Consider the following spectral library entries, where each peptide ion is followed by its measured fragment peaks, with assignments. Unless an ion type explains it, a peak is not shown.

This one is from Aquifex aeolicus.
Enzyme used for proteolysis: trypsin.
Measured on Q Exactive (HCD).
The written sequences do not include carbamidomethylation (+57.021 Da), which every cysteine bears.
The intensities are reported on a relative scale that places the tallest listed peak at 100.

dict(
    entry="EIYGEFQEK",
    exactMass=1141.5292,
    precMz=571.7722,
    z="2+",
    peaks=[(159.076, 5, "int. GE-CO"), (187.071, 15, "int. GE"), (215.139, 100, "a2"), (221.092, 9, "int. YG"), (225.122, 7, "b2-H2O"), (243.134, 18, "b2"), (258.109, 4, "int. QE"), (258.144, 9, "y2-H2O"), (276.156, 9, "y2"), (334.139, 3, "int. GEF"), (350.135, 10, "int. YGE"), (386.205, 7, "y3-H2O"), (387.188, 10, "y3-NH3"), (404.215, 7, "y3"), (450.710, 7, "y7++"), (497.202, 5, "int. YGEF"), (551.282, 34, "y4"), (662.320, 3, "y5-H2O"), (680.324, 14, "y5"), (737.346, 74, "y6"), (867.386, 4, "b7"), (900.409, 72, "y7")]
)
Certainty: 0.99

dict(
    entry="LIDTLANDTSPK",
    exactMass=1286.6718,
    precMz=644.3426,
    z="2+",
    peaks=[(185.092, 2, "int. SP"), (189.087, 4, "int. TS"), (197.128, 3, "int. TL-H2O"), (199.180, 95, "a2"), (201.123, 4, "int. ID-CO"), (215.138, 5, "int. TL"), (217.082, 11, "int. DT"), (226.155, 4, "y2-H2O"), (227.175, 25, "b2"), (229.118, 8, "int. ID"), (244.165, 18, "y2"), (312.156, 9, "int. IDT-H2O"), (330.166, 7, "int. IDT"), (331.197, 10, "y3"), (342.203, 12, "b3"), (401.204, 4, "int. DTLA"), (425.240, 9, "b4-H2O"), (432.245, 15, "y4"), (443.251, 7, "b4"), (547.273, 6, "y5"), (661.315, 17, "y6"), (732.352, 51, "y7"), (845.435, 24, "y8"), (946.482, 21, "y9"), (1043.502, 11, "y10-H2O"), (1061.509, 100, "y10"), (1174.601, 7, "y11")]
)
Certainty: 0.99

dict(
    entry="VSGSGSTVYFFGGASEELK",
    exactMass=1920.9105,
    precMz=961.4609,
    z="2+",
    peaks=[(260.196, 11, "y2"), (558.254, 19, "b7-H2O"), (576.269, 12, "b7"), (605.318, 11, "y5"), (676.343, 12, "y6"), (790.390, 59, "y8"), (937.459, 49, "y9"), (1084.535, 64, "y10"), (1247.594, 100, "y11"), (1346.658, 32, "y12"), (1591.776, 15, "y15")]
)
Certainty: 0.99

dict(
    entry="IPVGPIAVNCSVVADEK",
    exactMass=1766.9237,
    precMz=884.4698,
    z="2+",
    peaks=[(183.148, 32, "a2"), (211.144, 62, "b2"), (254.150, 32, "int. PVG"), (258.145, 33, "y2-H2O"), (276.156, 34, "y2"), (310.211, 17, "b3"), (391.183, 22, "y3"), (462.218, 33, "y4"), (561.293, 25, "y5"), (648.418, 18, "b7"), (701.352, 27, "y13++"), (827.926, 100, "y16++"), (875.469, 21, "p-H2O++"), (907.426, 17, "y8"), (1021.466, 56, "y9"), (1120.532, 40, "y10"), (1191.560, 43, "y11"), (1401.705, 47, "y13"), (1458.722, 68, "y14"), (1557.783, 36, "y15")]
)
Certainty: 0.99

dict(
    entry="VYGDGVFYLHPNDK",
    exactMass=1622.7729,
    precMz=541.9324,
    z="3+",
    peaks=[(230.077, 21, "int. GDG"), (235.144, 79, "a2"), (263.139, 15, "b2"), (304.166, 8, "int. GVF"), (329.146, 15, "int. GDGV"), (376.184, 9, "y3"), (455.229, 8, "y4-H2O"), (473.235, 100, "y4"), (517.261, 20, "y8++"), (561.286, 15, "int. FYLH"), (592.291, 17, "y5-H2O"), (593.279, 8, "y5-NH3"), (610.292, 36, "y5"), (681.333, 12, "y12++"), (723.381, 20, "y6"), (886.446, 36, "y7"), (1033.509, 78, "y8")]
)
Certainty: 0.99

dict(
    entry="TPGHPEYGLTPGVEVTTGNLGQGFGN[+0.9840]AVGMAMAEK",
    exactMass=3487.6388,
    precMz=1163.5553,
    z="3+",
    peaks=[(254.150, 12, "int. PGV"), (258.145, 13, "y2-H2O"), (276.157, 11, "y2"), (347.192, 31, "y3"), (383.192, 34, "int. PGVE"), (393.188, 24, "b4"), (478.234, 27, "y4"), (482.259, 13, "int. PGVEV"), (549.269, 29, "y5"), (718.345, 32, "b14++"), (737.330, 67, "y7"), (767.875, 13, "b15++"), (836.397, 37, "y8"), (907.437, 45, "y9"), (952.453, 34, "b9"), (1011.002, 20, "b20++"), (1022.465, 26, "y10"), (1035.488, 41, "b10-H2O"), (1053.499, 100, "b10"), (1079.486, 68, "y11"), (1218.591, 11, "y25++"), (1226.548, 21, "y12"), (1283.577, 75, "y13"), (1306.644, 32, "b13"), (1394.604, 13, "y14-NH3"), (1435.678, 27, "b14"), (1468.654, 74, "y15"), (1534.753, 47, "b15"), (1635.798, 13, "b16"), (1736.844, 14, "b17"), (1752.800, 20, "y18"), (1853.856, 13, "y19")]
)
Certainty: 0.99